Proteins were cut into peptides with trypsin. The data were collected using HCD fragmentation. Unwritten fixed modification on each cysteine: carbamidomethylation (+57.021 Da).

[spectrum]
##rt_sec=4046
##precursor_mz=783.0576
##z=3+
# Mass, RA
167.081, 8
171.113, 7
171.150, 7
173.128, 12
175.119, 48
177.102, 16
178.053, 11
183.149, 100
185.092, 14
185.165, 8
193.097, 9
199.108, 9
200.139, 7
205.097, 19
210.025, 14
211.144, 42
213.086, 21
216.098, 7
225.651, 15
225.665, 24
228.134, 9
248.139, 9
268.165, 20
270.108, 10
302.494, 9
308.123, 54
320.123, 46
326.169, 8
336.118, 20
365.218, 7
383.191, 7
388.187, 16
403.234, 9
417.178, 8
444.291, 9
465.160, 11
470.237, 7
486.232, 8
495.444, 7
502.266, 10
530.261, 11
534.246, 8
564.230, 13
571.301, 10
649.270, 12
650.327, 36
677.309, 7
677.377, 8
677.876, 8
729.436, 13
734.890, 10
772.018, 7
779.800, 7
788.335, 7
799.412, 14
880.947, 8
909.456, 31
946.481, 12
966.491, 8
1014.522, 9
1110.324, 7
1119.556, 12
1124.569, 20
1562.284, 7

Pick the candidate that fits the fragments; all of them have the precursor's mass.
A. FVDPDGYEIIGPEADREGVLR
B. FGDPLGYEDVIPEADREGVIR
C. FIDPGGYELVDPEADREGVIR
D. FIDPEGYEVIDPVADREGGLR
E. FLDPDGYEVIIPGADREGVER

Option B. b and y ions with a match: 5 for A, 15 for B, 10 for C, 1 for D and 2 for E.

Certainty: almost certain
Explained peaks: 175.119 (y1), 177.102 (a2), 205.097 (b2), 268.165 (internal PLG), 270.108 (internal GDP), 320.123 (b3), 326.169 (internal DPL), 365.218 (y6++), 383.191 (internal GDPL), 417.178 (b4), 444.291 (y4), 465.160 (internal GYED), 502.266 (a5), 530.261 (b5), 571.301 (y10++), 677.377 (y12++), 677.876 (y12++ M+1), 729.436 (y6), 734.890 (y13++), 799.412 (y14++), 880.947 (y15++), 909.456 (y16++), 1014.522 (y18++), 1124.569 (y10-NH3)